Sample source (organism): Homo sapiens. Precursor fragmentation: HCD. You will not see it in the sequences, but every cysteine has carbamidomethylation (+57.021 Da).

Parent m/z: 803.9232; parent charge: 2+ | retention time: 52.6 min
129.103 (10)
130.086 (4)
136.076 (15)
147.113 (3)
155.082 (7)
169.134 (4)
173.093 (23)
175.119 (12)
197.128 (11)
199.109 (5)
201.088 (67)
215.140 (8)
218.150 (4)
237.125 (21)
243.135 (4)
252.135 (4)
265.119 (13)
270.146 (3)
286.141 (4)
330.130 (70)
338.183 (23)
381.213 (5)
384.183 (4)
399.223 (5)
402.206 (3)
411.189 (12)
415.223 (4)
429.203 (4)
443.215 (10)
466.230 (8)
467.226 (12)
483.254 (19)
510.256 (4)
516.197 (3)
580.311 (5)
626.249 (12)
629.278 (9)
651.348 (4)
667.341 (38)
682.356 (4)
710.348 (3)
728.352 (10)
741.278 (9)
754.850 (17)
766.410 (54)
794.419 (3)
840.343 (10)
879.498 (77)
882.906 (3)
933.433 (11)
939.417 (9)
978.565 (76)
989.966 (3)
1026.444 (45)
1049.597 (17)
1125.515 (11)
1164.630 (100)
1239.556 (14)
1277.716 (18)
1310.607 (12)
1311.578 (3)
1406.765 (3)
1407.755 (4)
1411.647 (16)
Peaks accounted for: y1+ at 175.119, y2+ at 338.183, y3+ at 467.226, y4+ at 580.311, y5+ at 667.341, y6+ at 766.410, y7+ at 879.498, y8+ at 978.565, y9+ at 1049.597, y10+ at 1164.630, y11+ at 1277.716, y12+ at 1406.765, b2+ at 201.088, b3+ at 330.130, b4+ at 443.215, b6+ at 629.278, b7+ at 728.352, a2+ at 173.093, a4+ at 415.223, internal EL-CO at 215.140, internal EL at 243.135, internal N(deam)AV at 286.141, internal LN(deam)AV at 399.223, imm. Y at 136.076
Candidates, best first:
- AEELN(deam)AVIVSIEYR (high)
Calculated mass: 1605.8250 Da | Bonds covered: 12 of 13 | Protein match: Neutral cholesterol ester hydrolase 1 (NCEH1, Q6PIU2) | Residues whose order the peaks leave open: A1-E2